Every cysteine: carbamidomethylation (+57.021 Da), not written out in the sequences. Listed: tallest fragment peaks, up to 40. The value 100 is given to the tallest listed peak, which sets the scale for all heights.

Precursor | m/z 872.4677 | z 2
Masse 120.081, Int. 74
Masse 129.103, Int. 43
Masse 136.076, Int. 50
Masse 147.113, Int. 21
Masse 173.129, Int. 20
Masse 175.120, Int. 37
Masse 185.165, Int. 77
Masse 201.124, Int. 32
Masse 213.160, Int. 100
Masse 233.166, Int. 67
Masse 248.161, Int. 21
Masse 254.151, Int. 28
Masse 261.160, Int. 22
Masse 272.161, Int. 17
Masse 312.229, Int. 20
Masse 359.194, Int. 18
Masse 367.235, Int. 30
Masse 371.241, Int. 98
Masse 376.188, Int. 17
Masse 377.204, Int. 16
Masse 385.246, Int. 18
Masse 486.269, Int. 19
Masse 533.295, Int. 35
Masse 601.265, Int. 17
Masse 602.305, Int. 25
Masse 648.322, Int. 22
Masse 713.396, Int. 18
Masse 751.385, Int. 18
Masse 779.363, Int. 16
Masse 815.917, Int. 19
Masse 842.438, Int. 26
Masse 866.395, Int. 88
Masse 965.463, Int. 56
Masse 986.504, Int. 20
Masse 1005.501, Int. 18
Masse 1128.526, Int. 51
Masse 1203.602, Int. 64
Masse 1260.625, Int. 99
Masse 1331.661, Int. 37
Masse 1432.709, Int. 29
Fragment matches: y(1) at 175.120 | y(3) at 371.241 | y(4) at 486.269 | y(6) at 713.396 | y(7) at 842.438 | y(8) at 1005.501 | y(10) at 1203.602 | y(10)(2+) at 602.305 | y(11) at 1260.625 | y(12) at 1331.661 | y(13) at 1432.709 | b(2) at 213.160 | b(3) at 312.229 | a(2) at 185.165 | int VT-28 at 173.129 | int VT at 201.124 | int VTA-18 at 254.151 | int VTA at 272.161 | int LVTA at 385.246 | immonium Y at 136.076
Leading candidate: VLVTAGPTYENIDPVR [0.99]
Mods: none
Formula: C78H126N20O25
Calculated mass: 1742.9203 Da
Intensity explained: 55%
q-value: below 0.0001
Order taken from the database: V1-L2, P7-T8, N11-I12, P14-V15

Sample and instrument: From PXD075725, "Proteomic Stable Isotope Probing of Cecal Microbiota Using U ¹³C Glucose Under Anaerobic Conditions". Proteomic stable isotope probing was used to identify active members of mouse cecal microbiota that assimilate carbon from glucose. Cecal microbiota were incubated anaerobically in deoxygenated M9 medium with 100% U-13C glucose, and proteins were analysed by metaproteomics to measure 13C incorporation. Experimental condition: organism: mouse cecal microbiota; treatment: 100% U-13C glucose labelling; medium: deoxygenated M9 medium with 0.3 g/L sodium thioglycolate; setting: anaerobic incubation. Proteolysis was carried out with trypsin. Spectra were acquired by HCD fragmentation; the instrument was Orbitrap Fusion Lumos.